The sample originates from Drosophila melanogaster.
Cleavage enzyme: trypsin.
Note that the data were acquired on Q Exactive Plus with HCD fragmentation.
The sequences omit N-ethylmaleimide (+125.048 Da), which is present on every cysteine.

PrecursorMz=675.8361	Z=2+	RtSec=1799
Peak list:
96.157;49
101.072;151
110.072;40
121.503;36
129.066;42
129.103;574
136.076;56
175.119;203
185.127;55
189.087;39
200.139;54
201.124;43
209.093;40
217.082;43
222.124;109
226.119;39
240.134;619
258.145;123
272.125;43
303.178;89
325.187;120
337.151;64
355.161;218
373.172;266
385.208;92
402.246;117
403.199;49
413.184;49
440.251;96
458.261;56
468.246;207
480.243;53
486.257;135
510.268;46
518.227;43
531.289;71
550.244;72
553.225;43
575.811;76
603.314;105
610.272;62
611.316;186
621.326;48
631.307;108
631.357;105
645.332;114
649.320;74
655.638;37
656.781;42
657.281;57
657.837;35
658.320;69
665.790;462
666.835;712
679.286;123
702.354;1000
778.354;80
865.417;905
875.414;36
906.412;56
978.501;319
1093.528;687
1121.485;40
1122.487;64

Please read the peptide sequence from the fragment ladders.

Precursor: m/z 675.8361; charge: 2+; neutral mass: 1349.658 Da.

y series | from C-terminus | start H2O + H+ (19.018):
y1 175.119: +156.101 = R
y2 303.178: +128.059 = Q
y3 402.246: +99.068 = V
y4 531.289: +129.043 = E
y5 645.332: +114.043 = N
y6 702.354: +57.022 = G
y7 865.417: +163.063 = Y
y8 978.501: +113.084 = L/I
y9 1093.528: +115.027 = D
Last y ion to whole peptide (MH+): 257.14 = a gap that fits E + K, or R + T (order open)

b ions read from the N-terminal end; the starting point is a proton (1.007):
b2 258.145: +257.138 = a gap that fits E + K, or R + T (order open)
b3 373.172: +115.027 = D
b4 486.257: +113.085 = L/I
b5 649.320: +163.063 = Y

Reading, N- to C-terminus: {257.138}DLYGNEVQR (unresolved stretches are given as masses). Each L may be isoleucine.

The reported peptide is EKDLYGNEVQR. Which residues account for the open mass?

Gap 257.138 -> EK (257.138)
Peptide mass: 1349.658 Da (calculated).

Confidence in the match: 0.99
Fragment ions: y1 175.119 | y2 303.178 | y3 402.246 | y4 531.289 | y5 645.332 | y6 702.354 | y7 865.417 | y8 978.501 | y9 1093.528 | y10^2+ 611.316 | b2 258.145 | b3 373.172 | b4 486.257 | b5 649.320 | b2-H2O 240.134 | b3-H2O 355.161 | b4-H2O 468.246 | b5-H2O 631.307 | a4 458.261 | a5 621.326 | precursor-H2O^2+ 666.835 | imm(Q) 101.072 | imm(Y) 136.076